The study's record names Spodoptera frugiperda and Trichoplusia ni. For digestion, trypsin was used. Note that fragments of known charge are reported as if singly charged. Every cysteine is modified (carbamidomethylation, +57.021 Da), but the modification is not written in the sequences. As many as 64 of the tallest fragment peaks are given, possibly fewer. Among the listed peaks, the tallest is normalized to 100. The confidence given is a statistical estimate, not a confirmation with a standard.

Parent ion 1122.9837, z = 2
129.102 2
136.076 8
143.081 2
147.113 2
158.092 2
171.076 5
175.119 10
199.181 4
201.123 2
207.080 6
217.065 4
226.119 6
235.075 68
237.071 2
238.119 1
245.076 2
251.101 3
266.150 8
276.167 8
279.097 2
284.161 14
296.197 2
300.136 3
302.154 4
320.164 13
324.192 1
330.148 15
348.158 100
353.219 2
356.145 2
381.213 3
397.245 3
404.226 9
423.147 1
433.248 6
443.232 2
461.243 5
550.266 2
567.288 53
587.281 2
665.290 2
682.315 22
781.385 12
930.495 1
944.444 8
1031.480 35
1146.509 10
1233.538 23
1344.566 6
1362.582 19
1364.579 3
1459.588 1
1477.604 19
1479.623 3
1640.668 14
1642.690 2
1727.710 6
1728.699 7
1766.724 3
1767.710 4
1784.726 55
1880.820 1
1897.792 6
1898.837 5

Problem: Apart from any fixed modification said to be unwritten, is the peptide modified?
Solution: Yes, this peptide has oxidation on M1.

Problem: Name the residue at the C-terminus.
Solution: It is arginine (R).

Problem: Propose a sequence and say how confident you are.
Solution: M[+15.9949]SLIGSYDESDSYVDYQTR (prob. 99%)

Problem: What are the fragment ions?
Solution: imm. Y 136.08, y1-NH3 158.09, b2-CH4SO 171.08, y1 175.12, int SL 201.12, a2 207.08, b2-H2O 217.07, b2 235.08, int DE 245.08, int SY 251.10, y2 276.17, int YD 279.10, b3-CH4SO 284.16, a3 320.16, b3-H2O 330.15, b3 348.16, b4-CH4SO 397.25, y3 404.23, a4 433.25, b4-H2O 443.23, b4 461.24, y4-NH3 550.27, y4 567.29, b6-H2O 587.28, y5-NH3 665.29, y5 682.32, y6 781.39, y7 944.44, y8 1031.48, y9 1146.51, y10 1233.54, y11-H2O 1344.57, y11 1362.58, y12-H2O 1459.59, y12 1477.60, y13 1640.67, y14 1727.71, y14 iso1 1728.70, y15-H2O 1766.72, y15-NH3 1767.71, y15 1784.73, y16 1897.79

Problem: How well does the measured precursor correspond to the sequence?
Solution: The expected m/z is 1122.9837, making the error 0.0 ppm.

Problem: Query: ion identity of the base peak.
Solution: That peak, m/z 348.158, is b3: the first 3 residues (MSL), charge 1+.